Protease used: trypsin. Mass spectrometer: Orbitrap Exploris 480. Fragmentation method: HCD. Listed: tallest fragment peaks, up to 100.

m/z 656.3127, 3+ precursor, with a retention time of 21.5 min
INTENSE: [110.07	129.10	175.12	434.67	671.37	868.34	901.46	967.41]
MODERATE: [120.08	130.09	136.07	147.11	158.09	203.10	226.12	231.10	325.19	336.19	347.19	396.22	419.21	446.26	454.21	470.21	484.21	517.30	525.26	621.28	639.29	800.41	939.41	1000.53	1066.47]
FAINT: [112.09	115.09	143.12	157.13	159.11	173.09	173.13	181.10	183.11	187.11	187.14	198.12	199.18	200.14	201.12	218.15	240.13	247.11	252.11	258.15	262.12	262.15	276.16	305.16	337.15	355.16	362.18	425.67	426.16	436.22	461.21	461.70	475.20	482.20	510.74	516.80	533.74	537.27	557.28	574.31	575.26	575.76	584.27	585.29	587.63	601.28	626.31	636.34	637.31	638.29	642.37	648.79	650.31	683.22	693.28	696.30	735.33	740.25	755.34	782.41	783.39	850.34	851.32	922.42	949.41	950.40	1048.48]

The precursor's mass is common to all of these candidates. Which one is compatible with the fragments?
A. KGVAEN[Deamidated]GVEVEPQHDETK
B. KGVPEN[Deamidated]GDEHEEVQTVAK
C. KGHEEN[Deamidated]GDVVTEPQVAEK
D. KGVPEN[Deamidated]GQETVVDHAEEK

Choose C, KGHEEN[Deamidated]GDVVTEPQVAEK.

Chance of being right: 90%
Ions assigned: 110.07 -> imm. H | 129.10 -> y1-H2O | 130.09 -> y1-NH3 | 147.11 -> y1 | 173.13 -> int. VT-CO | 183.11 -> int. VT-H2O | 198.12 -> int. PQ-CO | 201.12 -> int. VT | 203.10 -> int. TE-CO | 226.12 -> int. PQ | 231.10 -> int. TE | 258.15 -> y2-H2O | 276.16 -> y2 | 325.19 -> int. PQV | 336.19 -> y6 2+ | 347.19 -> y3 | 396.22 -> int. PQVA | 425.67 -> b8-H2O 2+ | 426.16 -> b8-NH3 2+ | 434.67 -> b8 2+ | 446.26 -> y4 | 475.20 -> b9-H2O 2+ | 484.21 -> b9 2+ | 525.26 -> int. PQVAE | 533.74 -> b10 2+ | 574.31 -> y5 | 575.26 -> b11-H2O 2+ | 575.76 -> b11-H2O 2+ isotope | 584.27 -> b11 2+ | 648.79 -> b12 2+ | 650.31 -> precursor-H2O 3+ | 671.37 -> y6 | 696.30 -> b6 | 782.41 -> y7-H2O | 783.39 -> y7-NH3 | 800.41 -> y7 | 850.34 -> b8-H2O | 851.32 -> b8-NH3 | 868.34 -> b8 | 901.46 -> y8 | 939.41 -> a9 | 967.41 -> b9 | 1000.53 -> y9 | 1066.47 -> b10